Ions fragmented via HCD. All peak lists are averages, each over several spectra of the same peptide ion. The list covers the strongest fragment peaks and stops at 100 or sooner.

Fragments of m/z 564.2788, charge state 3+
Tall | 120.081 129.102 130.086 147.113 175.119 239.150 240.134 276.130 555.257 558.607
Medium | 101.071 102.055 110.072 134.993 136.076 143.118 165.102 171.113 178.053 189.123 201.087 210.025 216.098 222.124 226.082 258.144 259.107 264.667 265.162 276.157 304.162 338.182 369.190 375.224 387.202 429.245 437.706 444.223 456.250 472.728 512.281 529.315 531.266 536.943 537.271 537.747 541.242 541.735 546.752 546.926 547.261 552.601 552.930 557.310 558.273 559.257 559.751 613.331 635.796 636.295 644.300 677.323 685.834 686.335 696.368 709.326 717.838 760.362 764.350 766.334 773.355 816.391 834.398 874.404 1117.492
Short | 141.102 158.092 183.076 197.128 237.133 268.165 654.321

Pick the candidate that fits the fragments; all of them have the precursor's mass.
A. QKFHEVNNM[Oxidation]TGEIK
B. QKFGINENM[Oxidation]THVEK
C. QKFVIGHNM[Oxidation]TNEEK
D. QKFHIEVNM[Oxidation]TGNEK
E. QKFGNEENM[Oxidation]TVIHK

Choice B (QKFGINENM[Oxidation]THVEK). Count the b and y ions that match: 3 for A, 12 for B, 4 for C, 4 for D and 3 for E.

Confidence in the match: 99%
Fragment assignments: y1 = 147.11, y2 = 276.16, y3 = 375.22, y4 = 512.28, y5 = 613.33, y6 = 760.36, y7 = 874.40, y7++ = 437.71, y9 = 1117.49, y9++ = 559.26, y11++ = 644.30, y12++ = 717.84, y1-H2O = 129.10, y1-NH3 = 130.09, y2-H2O = 258.14, y6-CH4SO = 696.37, y11-NH3++ = 635.80, y12-CH4SO++ = 685.83, y12-NH3++ = 709.33, b2-H2O = 239.15, b2-NH3 = 240.13, b2-H2O++ = 120.08, b3-NH3 = 387.20, b4-NH3 = 444.22, b4-H2O++ = 222.12, b5-NH3 = 557.31, b13-NH3++ = 764.35, a1 = 101.07, precursor-H2O+++ = 558.27, precursor-NH3+++ = 558.61, int(GI-CO) = 143.12, int(GI) = 171.11, int(HV) = 237.13, int(THV) = 338.18, immonium E = 102.06, immonium H = 110.07, y9++ isotope = 559.75, y11-NH3++ isotope = 636.30, y12-CH4SO++ isotope = 686.34